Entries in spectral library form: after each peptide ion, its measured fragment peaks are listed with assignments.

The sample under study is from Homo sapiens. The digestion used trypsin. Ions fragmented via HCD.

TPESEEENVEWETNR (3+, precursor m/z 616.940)
• [129.0547,2]
• [130.0675,2]
• [132.0834,3]
• [136.0782,6]
• [159.0942,25] = imm(W)
• [170.0630,3]
• [170.4844,2]
• [175.1224,6] = y1
• [211.8108,2]
• [213.9952,3]
• [224.9844,2]
• [226.0860,3] = EN-H2O internal
• [231.0222,3]
• [232.0075,3]
• [244.0981,3] = EN internal
• [251.1079,3]
• [255.0237,10]
• [270.1292,2]
• [273.0340,17]
• [275.1987,2]
• [279.1029,3]
• [284.0148,5]
• [289.1662,5] = y2
• [292.9818,9]
• [294.9566,13]
• [297.0329,5]
• [298.1246,4] = EW-H2O internal
• [308.3824,2]
• [313.0264,3]
• [315.0455,30]
• [316.1354,3] = EW internal
• [319.8599,3]
• [344.6633,13] = y5-NH3(2+)
• [346.9009,6]
• [346.9644,3]
• [353.1780,5] = y5(2+)
• [375.4362,3]
• [390.2161,21] = y3
• [443.1857,4] = PESE internal
• [465.9747,3]
• [471.9974,14]
• [497.0024,26]
• [501.2477,4] = y4-H2O
• [515.9630,3]
• [519.2607,44] = y4
• [526.2239,10] = b5-H2O
• [539.0131,10]
• [544.2337,12] = b5
• [655.2700,4] = b6-H2O
• [665.1969,4]
• [673.2751,18] = b6
• [688.3123,5] = y5-NH3
• [705.3430,100] = y5
• [802.3216,20] = b7
• [816.3765,13] = y6-H2O
• [817.3618,5] = y6-NH3
• [834.3876,60] = y6
• [898.3638,11] = b8-H2O
• [899.3420,6] = b8-NH3
• [916.3629,37] = b8
• [933.4628,6] = y7
• [1015.4421,10] = b9
• [1016.4587,4]
• [1500.2897,3]
Assignment confidence: 0.99

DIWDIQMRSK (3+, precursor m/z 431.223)
• [101.0720,3] = imm(Q)
• [102.0558,4]
• [107.0497,1]
• [110.0720,4]
• [119.0497,3]
• [120.0817,16]
• [128.0714,4]
• [129.0665,3]
• [129.1031,16] = y1-H2O
• [130.0663,12]
• [130.0872,8] = y1-NH3
• [132.0817,9]
• [133.0614,3]
• [136.0767,17]
• [141.1031,10]
• [143.1192,6]
• [147.1137,15] = y1
• [156.1030,8]
• [157.1350,3]
• [158.0609,6]
• [159.0928,34] = imm(W)
• [170.0612,9]
• [183.1139,9]
• [185.1654,2]
• [197.1291,4]
• [199.1818,3]
• [201.1247,100] = a2
• [202.0877,2]
• [204.1354,2]
• [207.1136,3]
• [208.9544,4]
• [213.9946,2]
• [229.1196,6] = b2
• [234.1458,3] = y2
• [249.1614,2]
• [257.0935,2]
• [260.1976,4]
• [285.0882,9]
• [302.1154,9] = WD internal
• [306.9211,7]
• [320.9216,3]
• [322.1874,2]
• [322.9160,3]
• [325.1771,2] = y5(2+)
• [349.8433,4]
• [368.8529,2]
• [381.7198,4] = y6(2+)
• [383.8537,3]
• [389.8425,3]
• [439.2334,8] = y7(2+)
• [485.2592,4]
• [510.2642,4]
• [521.2944,9] = y4
• [523.7617,4] = y8-NH3(2+)
• [524.2612,10]
• [532.2757,7] = y8(2+)
• [532.7741,11]
• [634.3453,2]
• [649.3494,15] = y5
• [675.6650,2]
• [762.4299,8] = y6
• [877.4633,12] = y7
• [889.4539,2]
• [890.4538,4]
Assignment confidence: 0.99

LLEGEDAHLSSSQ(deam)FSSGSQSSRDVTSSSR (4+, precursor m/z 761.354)
• [101.0714,5] = imm(Q)
• [110.0715,8] = imm(H)
• [120.0813,25] = imm(F)
• [129.1022,14]
• [136.0757,9]
• [147.1127,16]
• [159.0916,12]
• [175.1190,13] = y1
• [183.1129,12] = LS-H2O internal
• [187.0715,11] = EG internal
• [199.1806,72] = a2
• [201.1238,41] = LS internal
• [211.1078,13]
• [213.1237,10]
• [227.1752,25] = b2
• [229.1183,10]
• [260.1970,10]
• [286.1405,11]
• [326.1352,9]
• [357.2498,20]
• [528.3134,20]
• [639.2368,11]
• [645.3297,9]
• [646.8493,10]
• [677.3225,16] = y13(2+)
• [681.8719,33]
• [689.3686,19]
• [691.3771,32]
• [720.8355,21] = y14(2+)
• [743.3503,9]
• [744.3229,20]
• [752.3209,11]
• [764.3541,37] = y15(2+)
• [772.3534,11] = y22(3+)
• [796.0347,9] = y23(3+)
• [804.4616,11]
• [808.3911,15]
• [814.4783,24]
• [837.8896,24] = y16(2+)
• [896.3981,41] = y26(3+)
• [901.5074,14]
• [919.4818,13]
• [927.4036,11]
• [933.4086,47]
• [936.4535,11]
• [939.4119,100] = y27(3+)
• [945.9233,14] = y18(2+)
• [977.1058,26] = y28(3+)
• [988.5441,9]
• [989.4387,19] = y19(2+)
• [1005.4536,9]
• [1007.4905,18]
• [1032.9569,67] = y20(2+)
• [1043.4882,9]
• [1075.5764,20]
• [1089.5007,37] = y21(2+)
• [1090.5425,23]
• [1091.5594,9]
• [1158.0258,13] = y22(2+)
• [1158.5421,8]
• [1177.5825,12]
• [1236.5873,12]
• [1291.6804,5]
• [1292.6025,26]
Assignment confidence: 0.99